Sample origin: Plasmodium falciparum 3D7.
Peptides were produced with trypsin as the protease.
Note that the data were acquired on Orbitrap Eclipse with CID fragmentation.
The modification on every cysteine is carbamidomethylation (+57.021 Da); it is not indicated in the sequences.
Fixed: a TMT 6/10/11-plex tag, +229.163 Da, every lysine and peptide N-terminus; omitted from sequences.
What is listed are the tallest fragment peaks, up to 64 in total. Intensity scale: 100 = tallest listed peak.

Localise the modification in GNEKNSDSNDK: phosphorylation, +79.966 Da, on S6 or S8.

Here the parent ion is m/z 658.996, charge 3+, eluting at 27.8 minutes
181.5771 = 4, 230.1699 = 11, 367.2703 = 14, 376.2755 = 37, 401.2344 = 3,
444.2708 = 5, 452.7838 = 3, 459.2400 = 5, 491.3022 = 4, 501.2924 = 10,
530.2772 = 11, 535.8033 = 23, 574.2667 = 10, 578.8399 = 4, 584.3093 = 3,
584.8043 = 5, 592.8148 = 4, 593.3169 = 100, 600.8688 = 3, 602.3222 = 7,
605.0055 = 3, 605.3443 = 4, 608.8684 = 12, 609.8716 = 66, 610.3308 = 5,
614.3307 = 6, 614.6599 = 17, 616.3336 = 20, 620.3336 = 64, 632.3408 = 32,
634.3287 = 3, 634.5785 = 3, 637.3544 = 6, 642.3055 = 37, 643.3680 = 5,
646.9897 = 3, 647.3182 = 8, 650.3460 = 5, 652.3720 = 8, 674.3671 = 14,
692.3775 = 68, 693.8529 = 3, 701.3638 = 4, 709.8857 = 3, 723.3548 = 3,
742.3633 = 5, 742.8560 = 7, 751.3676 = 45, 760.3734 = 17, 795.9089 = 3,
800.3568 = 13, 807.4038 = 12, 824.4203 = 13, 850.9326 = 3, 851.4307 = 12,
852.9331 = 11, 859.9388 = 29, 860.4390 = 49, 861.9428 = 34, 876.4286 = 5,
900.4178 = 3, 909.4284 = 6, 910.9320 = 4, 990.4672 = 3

Site: S6. Peptide: GNEKNS(ph)DSNDK. Fits S6, not S8: b7(2+) at 642.3055, y4 at 692.3775 and y5 at 807.4038.

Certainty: 0.99
Interpreted peaks:
- cleaved tag, 230.1699
- y1, 376.2755
- b2, 401.2344
- b4(2+), 444.2708
- y2, 491.3022
- b5(2+), 501.2924
- b3, 530.2772
- b6-H3PO4(2+), 535.8033
- b7-H3PO4(2+), 593.3169
- y3, 605.3443
- b7(2+), 642.3055
- y4-H2O, 674.3671
- y4, 692.3775
- b9-H3PO4(2+), 693.8529
- y8(2+), 723.3548
- b10-H3PO4(2+), 751.3676
- y10-H3PO4(2+), 795.9089
- b10(2+), 800.3568
- y5, 807.4038
- y6-H3PO4, 876.4286
- y7-H3PO4, 990.4672